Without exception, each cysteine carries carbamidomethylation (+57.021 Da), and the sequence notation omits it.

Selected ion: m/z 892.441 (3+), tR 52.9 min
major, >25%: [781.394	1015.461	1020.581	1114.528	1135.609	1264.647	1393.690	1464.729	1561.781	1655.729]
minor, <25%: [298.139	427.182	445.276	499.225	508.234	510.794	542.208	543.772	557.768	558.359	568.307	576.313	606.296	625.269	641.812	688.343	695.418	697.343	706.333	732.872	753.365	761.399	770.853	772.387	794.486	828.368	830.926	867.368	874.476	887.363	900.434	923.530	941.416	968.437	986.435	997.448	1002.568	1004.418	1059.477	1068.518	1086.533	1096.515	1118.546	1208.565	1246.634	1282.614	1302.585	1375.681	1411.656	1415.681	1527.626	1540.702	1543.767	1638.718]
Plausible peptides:
1. KPQDHFFDVPAEEDPEVHLGQLK | 99%
Mods: none
Calculated monoisotopic mass: 2674.3027 Da
Residues the ladder does not order: K1-H5, G20-Q21, L22-K23
Peaks accounted for: 445.276 y4; 558.359 y5; 695.418 y6; 794.486 y7; 923.530 y8; 1020.581 y9; 510.794 y9++; 1135.609 y10; 568.307 y10++; 1264.647 y11; 1393.690 y12; 697.343 y12++; 1464.729 y13; 732.872 y13++; 1561.781 y14; 781.394 y14++; 830.926 y15++; 606.296 b5; 753.365 b6; 900.434 b7; 1015.461 b8; 508.234 b8++; 1114.528 b9; 557.768 b9++; 1282.614 b11; 641.812 b11++; 1411.656 b12; 706.333 b12++; 1540.702 b13; 770.853 b13++; 1655.729 b14; 828.368 b14++; 941.416 b16++; 1059.477 b18++; 1208.565 b21++; 1002.568 y9-H2O; 1246.634 y11-H2O; 1375.681 y12-H2O; 688.343 y12-H2O++; 1543.767 y14-H2O; 772.387 y14-H2O++; 997.448 b8-H2O; 499.225 b8-H2O++; 1096.515 b9-H2O; 1086.533 a9; 298.139 internal PAE; 427.182 internal PAEE; 542.208 internal PAEED; 576.313 internal PEVHL; 625.269 internal PQDHF

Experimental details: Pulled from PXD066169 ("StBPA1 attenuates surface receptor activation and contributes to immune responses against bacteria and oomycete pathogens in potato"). Organism: Solanum tuberosum. Recorded for this sample: material: recombinant protein (GST-StBPA) in vitro kinase reaction; treatment: MBP-StBAK1 kinase domain. Digested with trypsin. MS used: Q Exactive.